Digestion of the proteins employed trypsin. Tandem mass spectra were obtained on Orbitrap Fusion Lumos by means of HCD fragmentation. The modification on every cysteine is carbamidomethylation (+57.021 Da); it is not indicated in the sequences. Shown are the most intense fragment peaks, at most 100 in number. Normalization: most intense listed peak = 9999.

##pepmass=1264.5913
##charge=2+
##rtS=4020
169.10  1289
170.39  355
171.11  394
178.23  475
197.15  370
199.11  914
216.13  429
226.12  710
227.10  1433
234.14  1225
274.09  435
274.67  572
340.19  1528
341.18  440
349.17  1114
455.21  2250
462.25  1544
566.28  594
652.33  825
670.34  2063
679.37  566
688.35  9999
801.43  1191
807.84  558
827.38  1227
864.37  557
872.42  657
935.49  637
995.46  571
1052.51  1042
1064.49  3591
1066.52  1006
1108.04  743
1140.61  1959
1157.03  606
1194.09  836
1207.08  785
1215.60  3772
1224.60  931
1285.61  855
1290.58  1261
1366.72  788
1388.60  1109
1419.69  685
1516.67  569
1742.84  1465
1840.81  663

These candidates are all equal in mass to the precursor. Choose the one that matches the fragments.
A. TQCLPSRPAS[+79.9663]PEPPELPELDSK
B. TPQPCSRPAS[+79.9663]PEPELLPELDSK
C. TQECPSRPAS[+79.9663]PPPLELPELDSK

Answer: B
Matched b and y ions: 7 for A, 13 for B and 8 for C.

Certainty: very strong, 99%
Ions assigned:
- 169.10: internal PA
- 171.11: a2
- 199.11: b2
- 216.13: y2-H2O
- 226.12: internal PQ
- 227.10: internal PE
- 234.14: y2
- 340.19: internal PEL
- 349.17: y3
- 455.21: internal PELD
- 462.25: y4
- 566.28: internal PEPEL
- 670.34: y6-H2O
- 679.37: internal PEPELL
- 688.35: y6
- 801.43: y7
- 807.84: b14²⁺
- 827.38: b7
- 864.37: b15²⁺
- 995.46: b9
- 1052.51: y19-H3PO4²⁺
- 1064.49: b10-H3PO4
- 1140.61: y10
- 1157.03: y20-NH3²⁺
- 1215.60: prec-H3PO4²⁺
- 1290.58: b12-H3PO4
- 1366.72: y12
- 1516.67: b14-H3PO4
- 1742.84: b16-H3PO4
- 1840.81: b16